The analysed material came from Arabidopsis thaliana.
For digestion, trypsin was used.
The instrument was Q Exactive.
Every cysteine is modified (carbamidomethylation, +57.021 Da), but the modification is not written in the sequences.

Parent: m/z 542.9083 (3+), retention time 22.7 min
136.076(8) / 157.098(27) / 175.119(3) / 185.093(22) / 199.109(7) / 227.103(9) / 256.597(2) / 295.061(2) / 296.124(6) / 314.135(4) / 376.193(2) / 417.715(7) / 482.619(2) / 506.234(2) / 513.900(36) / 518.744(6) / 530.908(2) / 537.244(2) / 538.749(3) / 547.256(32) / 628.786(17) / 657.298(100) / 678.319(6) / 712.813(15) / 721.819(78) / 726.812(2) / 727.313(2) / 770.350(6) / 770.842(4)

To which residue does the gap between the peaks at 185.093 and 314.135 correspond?
With a residue mass of 129.043, glutamate (E) matches the gap of 129.042.

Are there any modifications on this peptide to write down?
No reportable modification.

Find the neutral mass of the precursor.
The m/z less the proton mass (1.00728), all multiplied by 3, is 1625.703 Da.

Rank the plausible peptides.
SPEGYGSDRSSQSGGR
Est. probability: 0.99
Also possible: none in contention

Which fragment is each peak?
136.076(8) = imm. Y / 157.098(27) = a2 / 175.119(3) = y1 / 185.093(22) = b2 / 199.109(7) = internal-PE-CO / 227.103(9) = internal-PE / 256.597(2) = unassigned / 295.061(2) = unassigned / 296.124(6) = b3-H2O / 314.135(4) = b3 / 376.193(2) = y4 / 417.715(7) = y8++ / 482.619(2) = unassigned / 506.234(2) = unassigned / 513.900(36) = y15+++ / 518.744(6) = y10++ / 530.908(2) = unassigned / 537.244(2) = unassigned / 538.749(3) = y11-NH3++ / 547.256(32) = y11++ / 628.786(17) = y12++ / 657.298(100) = y13++ / 678.319(6) = y7 / 712.813(15) = y14-H2O++ / 721.819(78) = y14++ / 726.812(2) = b15++ / 727.313(2) = b15++ isotope / 770.350(6) = y15++ / 770.842(4) = unassigned